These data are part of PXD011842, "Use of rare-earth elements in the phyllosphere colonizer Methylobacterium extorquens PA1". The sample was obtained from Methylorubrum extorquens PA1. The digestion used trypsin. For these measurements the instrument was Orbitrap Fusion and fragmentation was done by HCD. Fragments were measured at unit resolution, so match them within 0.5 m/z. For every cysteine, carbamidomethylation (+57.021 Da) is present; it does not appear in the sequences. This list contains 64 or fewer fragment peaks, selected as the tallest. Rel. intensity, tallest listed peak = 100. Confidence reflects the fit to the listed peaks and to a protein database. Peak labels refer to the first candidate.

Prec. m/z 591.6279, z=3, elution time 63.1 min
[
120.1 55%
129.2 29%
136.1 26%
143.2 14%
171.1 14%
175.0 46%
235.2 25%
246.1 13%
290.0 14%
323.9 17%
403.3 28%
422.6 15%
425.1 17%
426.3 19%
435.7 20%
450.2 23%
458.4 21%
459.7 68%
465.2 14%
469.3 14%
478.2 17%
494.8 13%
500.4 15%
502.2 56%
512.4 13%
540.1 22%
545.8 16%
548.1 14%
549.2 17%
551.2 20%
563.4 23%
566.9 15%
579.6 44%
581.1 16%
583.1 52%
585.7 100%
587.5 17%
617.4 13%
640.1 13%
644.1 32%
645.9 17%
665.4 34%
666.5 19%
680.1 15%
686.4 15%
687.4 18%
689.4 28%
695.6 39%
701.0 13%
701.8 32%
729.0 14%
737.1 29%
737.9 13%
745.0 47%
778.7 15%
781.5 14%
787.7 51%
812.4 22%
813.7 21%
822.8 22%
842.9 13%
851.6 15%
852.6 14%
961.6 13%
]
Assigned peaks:
m/z 175.0: y1+
m/z 290.0: y2+
m/z 403.3: y3+
m/z 502.2: y4+
m/z 665.4: y5+
m/z 812.4: y6+
m/z 644.1: y10++
m/z 701.8: y11++
m/z 737.1: y12++
m/z 787.7: y13++
m/z 822.8: y14++
m/z 549.2: y14+++
m/z 851.6: y15++
m/z 129.2: b2+
m/z 961.6: b10+
m/z 469.3: b6-H2O+
m/z 585.7: precursor-H2O+++
m/z 120.1: Imm-F
m/z 136.1: Imm-Y
m/z 666.5: y5+ isotope
Suggested sequence: AGATADRNGFFYVLDR, probability 0.99
Modified residues: none; Formula: C79H117N23O24; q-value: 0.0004; Neutral mass: 1771.862 Da; Order not shown by the fragments: R7-F10